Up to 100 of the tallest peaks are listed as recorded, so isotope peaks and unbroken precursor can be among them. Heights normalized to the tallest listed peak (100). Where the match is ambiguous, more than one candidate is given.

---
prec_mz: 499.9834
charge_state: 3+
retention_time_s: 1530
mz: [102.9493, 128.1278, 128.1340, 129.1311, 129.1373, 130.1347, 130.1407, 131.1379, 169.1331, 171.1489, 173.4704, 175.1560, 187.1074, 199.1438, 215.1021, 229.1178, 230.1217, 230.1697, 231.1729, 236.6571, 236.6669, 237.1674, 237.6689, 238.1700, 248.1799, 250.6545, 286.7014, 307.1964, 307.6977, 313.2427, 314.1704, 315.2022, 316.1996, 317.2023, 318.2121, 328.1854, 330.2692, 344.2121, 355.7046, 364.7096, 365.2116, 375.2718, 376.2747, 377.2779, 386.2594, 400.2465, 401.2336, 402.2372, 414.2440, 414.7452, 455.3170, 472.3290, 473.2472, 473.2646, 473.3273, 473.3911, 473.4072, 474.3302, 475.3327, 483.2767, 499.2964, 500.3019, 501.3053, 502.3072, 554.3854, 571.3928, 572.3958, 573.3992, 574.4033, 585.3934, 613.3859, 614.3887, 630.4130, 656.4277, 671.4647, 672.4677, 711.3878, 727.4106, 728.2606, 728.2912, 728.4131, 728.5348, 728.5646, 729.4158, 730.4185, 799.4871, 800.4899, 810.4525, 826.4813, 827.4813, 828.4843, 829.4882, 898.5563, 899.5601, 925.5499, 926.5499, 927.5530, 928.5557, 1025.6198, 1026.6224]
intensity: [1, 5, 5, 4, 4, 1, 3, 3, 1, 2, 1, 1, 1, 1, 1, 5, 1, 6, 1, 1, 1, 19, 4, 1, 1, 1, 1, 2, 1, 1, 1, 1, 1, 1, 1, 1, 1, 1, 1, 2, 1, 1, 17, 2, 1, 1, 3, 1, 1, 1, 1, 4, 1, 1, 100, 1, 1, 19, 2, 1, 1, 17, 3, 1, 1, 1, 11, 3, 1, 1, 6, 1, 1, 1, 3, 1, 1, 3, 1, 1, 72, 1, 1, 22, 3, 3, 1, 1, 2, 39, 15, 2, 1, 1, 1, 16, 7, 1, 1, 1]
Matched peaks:
376.2747	y1 +K(tmt)
473.3273	y2 +P
237.1674	y2^2
572.3958	y3 +V
286.7014	y3^2
671.4647	y4 +V
344.2121	b1 +(tmt)-N
401.2336	b2 +G
613.3859	b4 +VL
728.4131	b5 +D
827.4813	b6 +V
926.5499	b7 +V
1025.6198	b8 +V
455.3170	y2-18
554.3854	y3-18
483.2767	b3-17
711.3878	b5-17
810.4525	b6-17
585.3934	a4
799.4871	a6
898.5563	a7
171.1489	int VV-28
187.1074	int DV-28
199.1438	int VV
215.1021	int DV
229.1178	int LD
314.1704	int DVV
328.1854	int VLD
230.1697	intact tag
128.1278	reporter ion
128.1340	reporter ion
129.1311	reporter ion
129.1373	reporter ion
130.1347	reporter ion
130.1407	reporter ion
131.1379	reporter ion
230.1217	int LD isotope
231.1729	intact tag isotope
237.6689	y2^2 isotope
238.1700	y2^2 2nd isotope
377.2779	y1 isotope
402.2372	b2 isotope
474.3302	y2 isotope
475.3327	y2 2nd isotope
573.3992	y3 isotope
574.4033	y3 2nd isotope
614.3887	b4 isotope
672.4677	y4 isotope
729.4158	b5 isotope
730.4185	b5 2nd isotope
800.4899	a6 isotope
828.4843	b6 isotope
829.4882	b6 2nd isotope
899.5601	a7 isotope
927.5530	b7 isotope
928.5557	b7 2nd isotope
1026.6224	b8 isotope
Proposed peptide: (tmt)-NGVLDVVVPK(tmt)
P(correct): 99%
Could also be: none
Modified residues: a TMT 6/10/11-plex tag on the N-terminus and a TMT 6/10/11-plex tag on K10
Molecular formula: C63[13C]8H122N14[15N]2O18
Calculated mass: 1496.9332 Da
Precursor error: -3.2 ppm
Backbone bonds with an ion: 8 of 9
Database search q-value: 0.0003
Taxon: Chaetomium thermophilum
Residues the ladder does not order: V3-L4

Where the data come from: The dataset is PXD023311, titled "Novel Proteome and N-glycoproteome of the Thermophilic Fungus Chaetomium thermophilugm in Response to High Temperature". Taxon: Thermochaetoides thermophila. Sample details: strain: CGMCC 3.17990; material: mycelium; medium: CCM medium; time: 3 days growth; temperature: 30, 50 and 55 °C mixed in one TMT set; fraction: 13. The proteins had been digested by trypsin. Fragmentation was carried out by HCD, with Q Exactive Plus as the instrument.